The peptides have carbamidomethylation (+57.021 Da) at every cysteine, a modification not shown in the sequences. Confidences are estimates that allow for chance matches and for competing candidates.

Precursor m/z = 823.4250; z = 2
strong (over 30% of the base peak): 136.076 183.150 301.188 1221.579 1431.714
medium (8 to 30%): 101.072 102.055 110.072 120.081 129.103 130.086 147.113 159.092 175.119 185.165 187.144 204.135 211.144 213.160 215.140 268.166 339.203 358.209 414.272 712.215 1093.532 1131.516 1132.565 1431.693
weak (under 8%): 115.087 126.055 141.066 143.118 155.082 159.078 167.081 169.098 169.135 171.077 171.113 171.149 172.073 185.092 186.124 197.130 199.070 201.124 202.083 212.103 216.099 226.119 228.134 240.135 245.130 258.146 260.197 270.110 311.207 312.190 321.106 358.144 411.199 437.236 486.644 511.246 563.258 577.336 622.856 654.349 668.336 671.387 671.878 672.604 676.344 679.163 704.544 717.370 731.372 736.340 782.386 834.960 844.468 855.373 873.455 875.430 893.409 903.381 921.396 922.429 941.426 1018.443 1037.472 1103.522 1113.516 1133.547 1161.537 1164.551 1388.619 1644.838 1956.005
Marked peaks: 147.113: y1 | 204.135: y2 | 301.188: y3 | 414.272: y4 | 577.336: y5 | 1164.551: y11 | 1221.579: y12 | 1431.714: y14 | 215.140: b2 | 312.190: b3 | 129.103: y1-H2O | 130.086: y1-NH3 | 186.124: y2-H2O | 197.130: b2-H2O | 187.144: a2 | 268.166: internal PIG | 339.203: internal PIGA | 101.072: imm Q | 136.076: imm Y
Best hit: TLPIGAGDDQTYLPGK
Confidence in the match: 0.99
Mods: none; Formula: C73H116N18O25; Theoretical neutral mass: 1644.8359 Da; Intensity explained: 45%; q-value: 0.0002; From protein: ODAD1 central coiled coil region domain-containing protein (Tb11.01.7750, Q381H7); Protein positions: 473-488; Neutral mass: 1644.835 Da; Residues whose order the peaks leave open: T1-L2, A6-T11

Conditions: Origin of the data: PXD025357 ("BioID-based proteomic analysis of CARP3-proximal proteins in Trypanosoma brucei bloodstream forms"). The material is from Trypanosoma brucei. Sample conditions: material: cells; time: bloodstream form. Peptides were generated by digestion with trypsin. Mass spectrometer: Q Exactive. The software merged each recognised isotope cluster into one peak at charge 1.